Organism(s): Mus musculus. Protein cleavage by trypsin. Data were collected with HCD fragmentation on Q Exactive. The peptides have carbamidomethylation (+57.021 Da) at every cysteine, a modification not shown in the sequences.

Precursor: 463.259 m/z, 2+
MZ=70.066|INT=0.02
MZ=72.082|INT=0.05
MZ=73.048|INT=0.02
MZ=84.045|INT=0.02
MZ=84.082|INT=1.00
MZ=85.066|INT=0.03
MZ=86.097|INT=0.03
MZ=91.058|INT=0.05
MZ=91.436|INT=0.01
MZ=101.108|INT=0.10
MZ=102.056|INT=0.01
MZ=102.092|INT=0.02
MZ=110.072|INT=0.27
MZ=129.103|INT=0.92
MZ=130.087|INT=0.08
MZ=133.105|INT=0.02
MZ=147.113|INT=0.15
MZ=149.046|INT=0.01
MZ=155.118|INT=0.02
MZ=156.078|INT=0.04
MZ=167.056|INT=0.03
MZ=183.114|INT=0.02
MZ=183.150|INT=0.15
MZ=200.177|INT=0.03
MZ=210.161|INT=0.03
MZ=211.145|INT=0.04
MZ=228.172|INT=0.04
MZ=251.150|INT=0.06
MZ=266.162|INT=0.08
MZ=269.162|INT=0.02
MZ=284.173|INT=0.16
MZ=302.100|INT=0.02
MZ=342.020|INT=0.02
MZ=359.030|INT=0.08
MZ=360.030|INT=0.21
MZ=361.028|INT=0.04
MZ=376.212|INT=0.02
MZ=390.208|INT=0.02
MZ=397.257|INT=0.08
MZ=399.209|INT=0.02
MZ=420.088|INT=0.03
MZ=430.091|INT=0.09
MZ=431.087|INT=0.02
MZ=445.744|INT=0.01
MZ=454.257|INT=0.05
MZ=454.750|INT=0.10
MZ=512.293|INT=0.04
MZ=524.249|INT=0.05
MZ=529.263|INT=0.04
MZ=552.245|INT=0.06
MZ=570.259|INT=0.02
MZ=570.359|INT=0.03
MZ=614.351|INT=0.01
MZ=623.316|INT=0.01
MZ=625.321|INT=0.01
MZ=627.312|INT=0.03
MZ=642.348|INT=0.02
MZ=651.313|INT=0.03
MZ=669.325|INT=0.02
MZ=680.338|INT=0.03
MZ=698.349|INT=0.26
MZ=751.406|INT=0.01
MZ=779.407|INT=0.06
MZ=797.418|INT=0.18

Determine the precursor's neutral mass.
Evaluating 2 × (m/z − 1.00728) gives 924.503 Da.

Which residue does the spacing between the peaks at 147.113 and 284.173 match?
The observed gap, 137.060, agrees with the residue mass of histidine (H), 137.059.

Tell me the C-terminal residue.
Lysine, K.

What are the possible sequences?
KVADDLHK
Conf.: 0.99

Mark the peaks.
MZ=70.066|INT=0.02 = n/a
MZ=72.082|INT=0.05 = imm V
MZ=73.048|INT=0.02 = n/a
MZ=84.045|INT=0.02 = n/a
MZ=84.082|INT=1.00 = imm K-NH3
MZ=85.066|INT=0.03 = n/a
MZ=86.097|INT=0.03 = imm L/I
MZ=91.058|INT=0.05 = n/a
MZ=91.436|INT=0.01 = n/a
MZ=101.108|INT=0.10 = a1
MZ=102.056|INT=0.01 = n/a
MZ=102.092|INT=0.02 = n/a
MZ=110.072|INT=0.27 = imm H
MZ=129.103|INT=0.92 = y1-H2O
MZ=130.087|INT=0.08 = y1-NH3
MZ=133.105|INT=0.02 = n/a
MZ=147.113|INT=0.15 = y1
MZ=149.046|INT=0.01 = n/a
MZ=155.118|INT=0.02 = n/a
MZ=156.078|INT=0.04 = n/a
MZ=167.056|INT=0.03 = n/a
MZ=183.114|INT=0.02 = n/a
MZ=183.150|INT=0.15 = n/a
MZ=200.177|INT=0.03 = a2
MZ=210.161|INT=0.03 = b2-H2O
MZ=211.145|INT=0.04 = b2-NH3
MZ=228.172|INT=0.04 = b2
MZ=251.150|INT=0.06 = n/a
MZ=266.162|INT=0.08 = y2-H2O
MZ=269.162|INT=0.02 = n/a
MZ=284.173|INT=0.16 = y2
MZ=302.100|INT=0.02 = int ADD
MZ=342.020|INT=0.02 = n/a
MZ=359.030|INT=0.08 = n/a
MZ=360.030|INT=0.21 = n/a
MZ=361.028|INT=0.04 = n/a
MZ=376.212|INT=0.02 = n/a
MZ=390.208|INT=0.02 = b7^2
MZ=397.257|INT=0.08 = y3
MZ=399.209|INT=0.02 = y7^2
MZ=420.088|INT=0.03 = n/a
MZ=430.091|INT=0.09 = n/a
MZ=431.087|INT=0.02 = n/a
MZ=445.744|INT=0.01 = n/a
MZ=454.257|INT=0.05 = prec-H2O^2
MZ=454.750|INT=0.10 = prec-NH3^2
MZ=512.293|INT=0.04 = n/a
MZ=524.249|INT=0.05 = n/a
MZ=529.263|INT=0.04 = b5
MZ=552.245|INT=0.06 = n/a
MZ=570.259|INT=0.02 = n/a
MZ=570.359|INT=0.03 = n/a
MZ=614.351|INT=0.01 = a6
MZ=623.316|INT=0.01 = n/a
MZ=625.321|INT=0.01 = b6-NH3
MZ=627.312|INT=0.03 = y5
MZ=642.348|INT=0.02 = b6
MZ=651.313|INT=0.03 = n/a
MZ=669.325|INT=0.02 = n/a
MZ=680.338|INT=0.03 = y6-H2O
MZ=698.349|INT=0.26 = y6
MZ=751.406|INT=0.01 = n/a
MZ=779.407|INT=0.06 = b7
MZ=797.418|INT=0.18 = y7